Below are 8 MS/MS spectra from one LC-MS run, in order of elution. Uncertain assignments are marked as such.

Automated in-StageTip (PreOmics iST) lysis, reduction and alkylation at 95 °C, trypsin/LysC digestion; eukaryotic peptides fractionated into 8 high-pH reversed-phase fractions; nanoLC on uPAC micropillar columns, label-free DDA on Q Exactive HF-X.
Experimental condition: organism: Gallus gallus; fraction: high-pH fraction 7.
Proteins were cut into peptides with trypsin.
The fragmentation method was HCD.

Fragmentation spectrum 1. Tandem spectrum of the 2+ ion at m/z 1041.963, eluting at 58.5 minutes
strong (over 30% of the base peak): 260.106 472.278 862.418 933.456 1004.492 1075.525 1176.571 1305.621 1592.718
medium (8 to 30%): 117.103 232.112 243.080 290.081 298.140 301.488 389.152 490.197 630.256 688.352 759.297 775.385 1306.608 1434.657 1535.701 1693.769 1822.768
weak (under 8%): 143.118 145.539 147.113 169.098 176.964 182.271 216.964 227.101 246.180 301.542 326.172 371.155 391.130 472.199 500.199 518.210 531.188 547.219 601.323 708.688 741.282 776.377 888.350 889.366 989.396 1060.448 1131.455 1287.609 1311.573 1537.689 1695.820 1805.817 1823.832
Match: VC[+57.0215]ETGTEETAAASSSEPEVK via the M+1 peak, almost certain, 99%
Molecular formula: C83H136N22O38S
Measured neutral mass: 2081.911 Da (M+1 peak)
Peak annotations: 472.278 y4+, 260.106 b2+, 933.456 y9+, 1176.571 y12+, 1004.492 y10+, 862.418 y8+, 1075.525 y11+, 1592.718 y16+, 1305.621 y13+, 775.385 y7+, 1434.657 y14+, 389.152 b3+, 290.081 int. C[+57.0215]E, 1693.769 y17+, 490.197 b4+, 688.352 y6+, 1535.701 y15+, 232.112 a2+, 759.297 b7-H2O+, 630.256 b6-H2O+, 601.323 y5+, 391.130 int. C[+57.0215]ET, 1287.609 y13-H2O+, 1805.817 y18-NH3+, 888.350 b8-H2O+, 989.396 b9-H2O+, 147.113 y1+, 326.172 int. PEV, 246.180 y2+, 227.101 int. EP, 1131.455 b11-H2O+, 547.219 b5+

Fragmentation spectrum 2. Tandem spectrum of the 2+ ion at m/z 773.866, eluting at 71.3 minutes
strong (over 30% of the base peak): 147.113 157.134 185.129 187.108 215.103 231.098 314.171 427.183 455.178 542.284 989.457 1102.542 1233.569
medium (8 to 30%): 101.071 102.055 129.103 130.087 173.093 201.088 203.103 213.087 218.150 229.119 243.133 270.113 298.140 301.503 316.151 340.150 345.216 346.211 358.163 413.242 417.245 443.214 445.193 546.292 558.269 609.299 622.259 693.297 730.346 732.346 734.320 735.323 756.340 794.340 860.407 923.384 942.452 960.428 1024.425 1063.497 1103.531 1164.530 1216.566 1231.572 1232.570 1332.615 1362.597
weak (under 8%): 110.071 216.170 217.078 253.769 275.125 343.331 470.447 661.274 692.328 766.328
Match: DVTEIEQE[+57.0215]EAQAK, more likely than not, 70%; else DVTEIEQEE[+57.0215]AQAK, less likely, 5%
These differ only in where the modification sits.
Measured neutral mass: 1545.717 Da
Peak annotations (top candidate): 989.457 y8+, 187.108 a2+, 1102.542 y9+, 215.103 b2+, 427.183 b4-H2O+, 147.113 y1+, 298.140 b3-H2O+, 860.407 y7+, 102.055 Imm-E, 445.193 b4+, 130.087 y1-NH3+, 558.269 b5+, 129.103 y1-H2O+, 1332.615 y11+, 417.245 y4+, 218.150 y2+, 316.151 b3+, 358.163 y6-NH3++, 1231.572 y10+, 546.292 y5+, 101.071 Imm-Q, 732.346 y6+, 346.211 y3+

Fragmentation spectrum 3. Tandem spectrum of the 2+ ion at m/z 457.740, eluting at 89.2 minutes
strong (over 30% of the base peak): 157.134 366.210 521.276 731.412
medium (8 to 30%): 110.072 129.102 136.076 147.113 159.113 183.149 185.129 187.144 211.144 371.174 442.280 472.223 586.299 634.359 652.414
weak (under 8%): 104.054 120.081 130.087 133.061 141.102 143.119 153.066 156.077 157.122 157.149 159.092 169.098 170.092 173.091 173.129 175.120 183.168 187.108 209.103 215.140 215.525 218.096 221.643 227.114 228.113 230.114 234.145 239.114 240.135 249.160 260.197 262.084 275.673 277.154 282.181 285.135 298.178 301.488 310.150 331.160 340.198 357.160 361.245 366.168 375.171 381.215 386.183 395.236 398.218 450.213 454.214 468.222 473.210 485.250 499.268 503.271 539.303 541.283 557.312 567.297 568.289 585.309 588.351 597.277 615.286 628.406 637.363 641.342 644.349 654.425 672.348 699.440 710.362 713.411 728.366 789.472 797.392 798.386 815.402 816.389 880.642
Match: VSLFHTPN, highly likely, 90%
Molecular formula: C42H63N11O12
Measured neutral mass: 913.465 Da
Peak annotations: 110.072 Imm-H, 159.113 a2+, 187.108 b2+, 230.114 y2+, 815.402 y7+, 331.160 y3+, 450.213 y4-H2O+, 797.392 y7-H2O+, 615.286 y5+, 468.222 y4+, 798.386 y7-NH3+, 710.362 y6-H2O+, 597.277 y5-H2O+, 728.366 y6+, 282.181 b3-H2O+, 133.061 y1+, 120.081 Imm-F, 169.098 b2-H2O+

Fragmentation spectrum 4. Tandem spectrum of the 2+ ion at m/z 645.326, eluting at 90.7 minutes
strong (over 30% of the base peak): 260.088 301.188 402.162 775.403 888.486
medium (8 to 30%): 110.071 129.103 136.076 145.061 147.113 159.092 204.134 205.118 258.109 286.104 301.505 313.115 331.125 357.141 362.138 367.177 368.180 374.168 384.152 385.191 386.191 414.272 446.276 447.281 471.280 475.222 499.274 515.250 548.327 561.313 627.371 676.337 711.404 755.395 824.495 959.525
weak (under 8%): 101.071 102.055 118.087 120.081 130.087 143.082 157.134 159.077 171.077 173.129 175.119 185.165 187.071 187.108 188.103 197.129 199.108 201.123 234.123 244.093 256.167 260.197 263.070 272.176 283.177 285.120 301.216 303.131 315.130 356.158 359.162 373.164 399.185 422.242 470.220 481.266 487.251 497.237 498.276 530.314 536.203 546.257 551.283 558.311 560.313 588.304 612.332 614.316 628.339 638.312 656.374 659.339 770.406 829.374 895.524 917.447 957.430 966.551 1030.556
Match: SGDAAIVDM[+15.9949]IPGK, almost certain, 98%
Molecular formula: C54H92N14O20S
Measured neutral mass: 1288.637 Da
Peak annotations: 301.188 y3+, 260.088 b3+, 775.403 y7+, 402.162 b5+, 888.486 y8+, 331.125 b4+, 384.152 b5-H2O+, 676.337 y6+, 959.525 y9+, 145.061 b2+, 711.404 y7-CH4SO+, 147.113 y1+, 475.222 int. IVDM[+15.9949], 362.138 int. VDM[+15.9949], 129.103 y1-H2O+, 313.115 b4-H2O+, 824.495 y8-CH4SO+, 561.313 y5+, 374.168 a5+, 515.250 b6+, 204.134 y2+, 258.109 int. DAA, 414.272 y4+, 244.093 int. GDA, 187.108 y2-NH3+, 187.071 int. DA, 895.524 y9-CH4SO+, 263.070 int. DM[+15.9949], 315.130 int. GDAA, 1030.556 y10+, 283.177 y3-H2O+, 256.167 int. AAI, 159.077 int. DA-CO, 143.082 int. AA, 497.237 b6-H2O+, 612.332 y6-CH4SO+, 487.251 a6+, 614.316 b7+, 303.131 a4+, 130.087 y1-NH3+

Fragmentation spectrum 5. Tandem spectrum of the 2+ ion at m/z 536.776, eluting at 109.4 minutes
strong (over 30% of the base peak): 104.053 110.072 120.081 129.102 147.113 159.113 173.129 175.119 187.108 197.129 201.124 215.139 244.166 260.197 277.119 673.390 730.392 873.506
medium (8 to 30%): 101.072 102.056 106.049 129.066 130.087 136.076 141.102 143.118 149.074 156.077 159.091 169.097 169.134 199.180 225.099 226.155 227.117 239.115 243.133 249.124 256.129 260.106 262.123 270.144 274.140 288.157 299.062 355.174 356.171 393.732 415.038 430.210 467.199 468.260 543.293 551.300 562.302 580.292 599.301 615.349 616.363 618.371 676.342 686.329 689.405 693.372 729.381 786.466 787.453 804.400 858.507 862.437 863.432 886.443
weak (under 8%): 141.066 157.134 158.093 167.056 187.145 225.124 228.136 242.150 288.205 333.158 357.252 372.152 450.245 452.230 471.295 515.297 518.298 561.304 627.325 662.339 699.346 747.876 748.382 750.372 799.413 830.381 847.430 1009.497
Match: SVSLSMLQAH, almost certain, 98%
Molecular formula: C45H77N13O15S
Measured neutral mass: 1071.537 Da
Peak annotations: 159.113 a2+, 110.072 Imm-H, 104.053 Imm-M, 187.108 b2+, 686.329 y6+, 886.443 y8+, 156.077 y1+, 101.072 Imm-Q, 169.097 b2-H2O+, 256.129 b3-H2O+, 227.117 y2+, 274.140 b3+, 599.301 y5+, 468.260 y4+, 355.174 y3+, 450.245 y4-H2O+, 799.413 y7+

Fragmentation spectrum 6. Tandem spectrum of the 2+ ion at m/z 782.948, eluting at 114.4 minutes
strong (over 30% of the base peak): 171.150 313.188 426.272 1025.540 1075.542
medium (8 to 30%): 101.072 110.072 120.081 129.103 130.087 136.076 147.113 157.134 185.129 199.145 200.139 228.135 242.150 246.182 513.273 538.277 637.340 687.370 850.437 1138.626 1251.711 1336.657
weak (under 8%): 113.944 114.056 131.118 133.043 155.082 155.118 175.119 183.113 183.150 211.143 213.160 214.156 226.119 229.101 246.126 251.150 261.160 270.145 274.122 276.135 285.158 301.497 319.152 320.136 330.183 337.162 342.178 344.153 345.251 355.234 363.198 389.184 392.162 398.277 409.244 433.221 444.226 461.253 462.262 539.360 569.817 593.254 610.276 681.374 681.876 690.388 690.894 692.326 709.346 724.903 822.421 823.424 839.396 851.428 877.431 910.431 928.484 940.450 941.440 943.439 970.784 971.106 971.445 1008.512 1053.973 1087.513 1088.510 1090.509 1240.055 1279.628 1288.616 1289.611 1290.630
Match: AIQILPSHELVSTR via the M+1 peak, almost certain, 99%
Molecular formula: C69H118N20O21
Measured neutral mass: 1563.881 Da (M+1 peak)
Peak annotations: 1025.540 y9+, 313.188 b3+, 426.272 b4+, 1138.626 y10+, 687.370 y6-NH3+, 101.072 Imm-Q, 110.072 Imm-H, 185.129 b2+, 157.134 a2+, 513.273 y9++, 1251.711 y11+, 242.150 int. IQ, 681.876 y12-NH3++, 569.817 y10++, 409.244 b4-NH3+, 681.374 y12-H2O++, 355.234 int. IQI, 175.119 y1+, 928.484 y8+, 398.277 a4+, 539.360 b5+, 214.156 int. IQ-CO, 690.894 y12++ 13C, 462.262 y4+, 211.143 int. LP, 363.198 y3+, 690.388 y12++, 1008.512 y9-NH3+, 183.150 int. LP-CO, 213.160 int. LV

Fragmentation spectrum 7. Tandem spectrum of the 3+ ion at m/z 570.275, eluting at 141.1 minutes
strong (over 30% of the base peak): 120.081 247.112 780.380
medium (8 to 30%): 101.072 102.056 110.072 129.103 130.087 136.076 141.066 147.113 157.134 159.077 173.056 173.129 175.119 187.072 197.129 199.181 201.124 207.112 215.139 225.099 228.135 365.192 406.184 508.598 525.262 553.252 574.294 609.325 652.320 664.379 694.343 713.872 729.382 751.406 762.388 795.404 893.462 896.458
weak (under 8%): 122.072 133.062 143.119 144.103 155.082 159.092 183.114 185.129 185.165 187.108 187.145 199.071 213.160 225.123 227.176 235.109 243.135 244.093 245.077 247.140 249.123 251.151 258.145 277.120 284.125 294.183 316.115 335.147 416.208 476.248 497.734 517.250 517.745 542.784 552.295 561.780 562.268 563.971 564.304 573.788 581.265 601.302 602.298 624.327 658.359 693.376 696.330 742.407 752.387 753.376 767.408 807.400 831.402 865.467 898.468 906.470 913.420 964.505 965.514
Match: ADEFVLAMHLTDM[+15.9949]AK via the M+1 peak, highly likely, 95%
Molecular formula: C74H118N18O24S2
Measured neutral mass: 1707.803 Da (M+1 peak)
Peak annotations: 120.081 Imm-F, 110.072 Imm-H, 147.113 y1+, 187.072 b2+, 129.103 y1-H2O+, 102.056 Imm-E, 159.077 a2+, 201.124 y2-NH3+, 130.087 y1-NH3+, 574.294 y10++ 13C, 694.343 y6+, 365.192 y3+, 517.250 y9++, 831.402 y7+, 573.788 y10++, 316.115 b3+, 416.208 y7++, 767.408 y7-CH4SO+, 581.265 y5+

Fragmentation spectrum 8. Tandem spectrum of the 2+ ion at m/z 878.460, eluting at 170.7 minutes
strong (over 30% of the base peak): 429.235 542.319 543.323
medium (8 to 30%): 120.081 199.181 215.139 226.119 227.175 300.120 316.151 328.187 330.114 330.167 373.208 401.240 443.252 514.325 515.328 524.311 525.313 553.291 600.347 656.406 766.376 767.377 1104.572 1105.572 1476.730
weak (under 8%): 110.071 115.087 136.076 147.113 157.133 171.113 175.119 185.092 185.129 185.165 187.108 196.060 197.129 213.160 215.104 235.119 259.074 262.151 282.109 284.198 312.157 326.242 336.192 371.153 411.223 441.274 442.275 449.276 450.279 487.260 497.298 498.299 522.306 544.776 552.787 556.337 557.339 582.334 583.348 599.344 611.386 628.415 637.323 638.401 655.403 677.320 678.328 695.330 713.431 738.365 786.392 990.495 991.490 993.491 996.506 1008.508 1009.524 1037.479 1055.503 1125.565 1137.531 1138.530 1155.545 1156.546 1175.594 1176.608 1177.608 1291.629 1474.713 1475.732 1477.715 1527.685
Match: unidentified
Measured neutral mass: 1754.905 Da